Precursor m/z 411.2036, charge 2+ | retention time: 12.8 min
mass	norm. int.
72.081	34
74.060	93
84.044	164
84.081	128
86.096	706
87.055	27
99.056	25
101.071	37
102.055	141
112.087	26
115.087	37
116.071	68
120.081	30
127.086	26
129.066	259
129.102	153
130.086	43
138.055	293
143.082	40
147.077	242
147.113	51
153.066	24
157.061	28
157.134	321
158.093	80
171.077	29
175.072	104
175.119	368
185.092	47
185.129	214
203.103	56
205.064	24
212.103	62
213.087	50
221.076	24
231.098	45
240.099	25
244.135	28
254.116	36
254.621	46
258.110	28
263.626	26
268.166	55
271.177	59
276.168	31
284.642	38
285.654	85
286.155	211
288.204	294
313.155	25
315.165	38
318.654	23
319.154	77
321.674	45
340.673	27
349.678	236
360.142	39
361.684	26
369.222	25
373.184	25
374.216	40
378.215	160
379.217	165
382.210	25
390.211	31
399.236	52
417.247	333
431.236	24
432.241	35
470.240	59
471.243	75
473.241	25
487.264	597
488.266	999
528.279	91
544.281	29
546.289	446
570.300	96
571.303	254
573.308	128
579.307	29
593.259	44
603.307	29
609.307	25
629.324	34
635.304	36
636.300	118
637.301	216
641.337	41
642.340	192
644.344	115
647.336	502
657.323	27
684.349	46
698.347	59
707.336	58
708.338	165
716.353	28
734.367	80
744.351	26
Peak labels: 175.119 is y1+, 288.204 is y2+, 417.247 is y3+, 546.289 is y4+, 647.336 is y5+, 734.367 is y6+, 175.072 is b2+, 158.093 is y1-NH3+, 271.177 is y2-NH3+, 399.236 is y3-H2O+, 528.279 is y4-H2O+, 629.324 is y5-H2O+, 315.165 is y5-H2O++, 716.353 is y6-H2O+, 157.061 is b2-H2O+, 258.110 is b3-H2O+, 147.077 is a2+, 360.142 is TEE internal, 74.060 is immonium T, 84.044 is immonium E-H2O, 86.096 is immonium L/I, 102.055 is immonium E, 112.087 is immonium R-NH3
Top candidate: SSTEELR
Confidence in the match: near certain
Chemical formula: C32H56N10O15; Error: -0.0 ppm; Backbone bonds with an ion: 6 of 6; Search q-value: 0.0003; Order taken from the database: none

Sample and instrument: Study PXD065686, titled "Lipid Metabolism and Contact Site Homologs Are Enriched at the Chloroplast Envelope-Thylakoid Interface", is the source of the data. Sample source (organism): Lathyrus oleraceus. The sample: material: chloroplast membrane fraction; extract: sucrose gradient membrane fraction, in-gel tryptic digest. The protease here was trypsin. Data acquired on Orbitrap Eclipse.